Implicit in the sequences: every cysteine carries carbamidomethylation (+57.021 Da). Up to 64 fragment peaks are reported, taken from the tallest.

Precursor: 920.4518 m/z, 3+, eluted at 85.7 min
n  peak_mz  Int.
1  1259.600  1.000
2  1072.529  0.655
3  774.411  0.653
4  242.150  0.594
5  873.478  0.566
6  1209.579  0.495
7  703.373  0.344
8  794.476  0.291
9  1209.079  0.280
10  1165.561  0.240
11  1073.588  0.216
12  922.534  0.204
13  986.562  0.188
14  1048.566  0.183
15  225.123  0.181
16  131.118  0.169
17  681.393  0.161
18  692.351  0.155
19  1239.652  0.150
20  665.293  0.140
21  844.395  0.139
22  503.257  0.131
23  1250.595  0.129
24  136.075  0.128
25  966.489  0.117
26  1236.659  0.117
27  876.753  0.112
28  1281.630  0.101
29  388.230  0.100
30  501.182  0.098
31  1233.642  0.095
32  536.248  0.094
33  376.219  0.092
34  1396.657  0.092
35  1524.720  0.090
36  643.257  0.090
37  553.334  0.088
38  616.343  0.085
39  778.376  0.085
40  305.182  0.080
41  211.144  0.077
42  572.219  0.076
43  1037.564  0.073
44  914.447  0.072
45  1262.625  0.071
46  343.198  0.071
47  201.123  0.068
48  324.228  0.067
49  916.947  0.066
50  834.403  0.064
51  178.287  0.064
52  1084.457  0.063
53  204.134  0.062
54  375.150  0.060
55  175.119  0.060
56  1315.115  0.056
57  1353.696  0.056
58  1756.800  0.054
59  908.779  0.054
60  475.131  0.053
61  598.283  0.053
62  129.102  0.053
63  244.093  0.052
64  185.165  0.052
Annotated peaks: 204.134 [y2+], 305.182 [y3+], 376.219 [y4+], 536.248 [y5+], 665.293 [y6+], 778.376 [y7+], 1262.625 [y11+], 916.947 [y16++], 966.489 [y17++], 1072.529 [y19++], 1165.561 [y21++], 1209.079 [y22++], 1259.600 [y23++], 242.150 [b2+], 343.198 [b3+], 129.102 [y1-H2O+], 1250.595 [y23-H2O++], 1315.115 [y24-NH3++], 225.123 [b2-NH3+], 598.283 [b6-H2O+], 914.447 [p-H2O+++], 375.150 [TSGE internal], 1209.579 [y22++ isotope]
Call: IQTSGEPDVAERVDLEELIECATGK
Assignment confidence: almost certain
Runners-up: nothing close
Modifications: only the fixed ones
Molecular formula: C115H191N31O45S
Calculated mass: 2758.3331 Da
Precursor error: +0.2 ppm
Intensity explained: 46%
Taxon: Homo sapiens
Order taken from the database: I1-Q2, G5-E6, P7-D8, A10-D14, L15-L18, G24-K25

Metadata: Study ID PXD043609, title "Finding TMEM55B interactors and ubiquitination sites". The sample was obtained from Homo sapiens. The enzyme used for digestion was trypsin. Fragment spectra were generated by HCD and measured on Orbitrap Fusion Lumos.